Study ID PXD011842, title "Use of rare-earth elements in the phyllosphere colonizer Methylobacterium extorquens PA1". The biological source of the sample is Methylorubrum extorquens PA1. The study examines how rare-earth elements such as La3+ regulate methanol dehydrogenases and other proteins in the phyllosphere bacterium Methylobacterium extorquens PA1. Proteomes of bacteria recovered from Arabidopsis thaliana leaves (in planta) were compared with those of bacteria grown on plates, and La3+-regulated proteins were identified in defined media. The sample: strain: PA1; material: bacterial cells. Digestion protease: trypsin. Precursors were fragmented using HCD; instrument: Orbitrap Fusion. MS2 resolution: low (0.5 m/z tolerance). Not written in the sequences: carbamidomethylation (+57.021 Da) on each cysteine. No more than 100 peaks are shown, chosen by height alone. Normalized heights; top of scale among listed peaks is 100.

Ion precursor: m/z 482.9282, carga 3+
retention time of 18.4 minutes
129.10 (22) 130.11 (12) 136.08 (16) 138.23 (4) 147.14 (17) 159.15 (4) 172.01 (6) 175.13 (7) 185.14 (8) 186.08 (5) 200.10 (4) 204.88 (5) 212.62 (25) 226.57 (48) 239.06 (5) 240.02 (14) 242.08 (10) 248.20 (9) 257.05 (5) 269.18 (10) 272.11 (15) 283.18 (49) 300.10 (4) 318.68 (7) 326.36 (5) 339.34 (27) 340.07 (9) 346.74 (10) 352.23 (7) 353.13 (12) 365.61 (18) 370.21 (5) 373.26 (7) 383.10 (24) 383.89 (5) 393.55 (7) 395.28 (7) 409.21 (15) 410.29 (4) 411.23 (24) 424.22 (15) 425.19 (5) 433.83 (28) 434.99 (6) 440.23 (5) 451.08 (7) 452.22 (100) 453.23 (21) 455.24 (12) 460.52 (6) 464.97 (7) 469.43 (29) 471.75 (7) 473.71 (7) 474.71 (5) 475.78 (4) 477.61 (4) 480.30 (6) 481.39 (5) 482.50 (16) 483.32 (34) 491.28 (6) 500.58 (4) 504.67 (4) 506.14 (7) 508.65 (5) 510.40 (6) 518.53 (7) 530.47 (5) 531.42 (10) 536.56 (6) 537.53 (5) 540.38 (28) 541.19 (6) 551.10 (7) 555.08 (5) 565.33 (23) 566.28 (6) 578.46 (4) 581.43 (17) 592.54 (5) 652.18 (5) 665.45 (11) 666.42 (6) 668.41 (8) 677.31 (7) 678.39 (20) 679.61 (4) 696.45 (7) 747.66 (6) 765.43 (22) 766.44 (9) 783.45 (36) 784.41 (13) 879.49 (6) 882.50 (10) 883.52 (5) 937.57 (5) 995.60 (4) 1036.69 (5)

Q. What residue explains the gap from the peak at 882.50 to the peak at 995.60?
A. Subtraction gives 113.10, which matches the residue mass of leucine or isoleucine (L/I) (113.08).

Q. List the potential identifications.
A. RTGHLVSDAVYTK (prob. 0.99)

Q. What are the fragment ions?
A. 147.14 [y1]; 248.20 [y2]; 411.23 [y3]; 581.43 [y5]; 696.45 [y6]; 783.45 [y7]; 882.50 [y8]; 995.60 [y9]; 452.22 [b4]; 226.57 [b4++]; 565.33 [b5]; 283.18 [b5++]; 433.83 [b8++]; 937.57 [b9]; 469.43 [b9++]; 1036.69 [b10]; 678.39 [y6-H2O]; 765.43 [y7-H2O]; 424.22 [a4]; 129.10 [a1 or y1-H2O]; 136.08 [Y immonium]; 453.23 [b4 M+1]; 566.28 [b5 M+1]; 766.44 [y7-H2O M+1]; 784.41 [y7 M+1]; 883.52 [y8 M+1]

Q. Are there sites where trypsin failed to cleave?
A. 1 in total, after R1.

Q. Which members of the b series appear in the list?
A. b4, b5, b8, b9 and b10.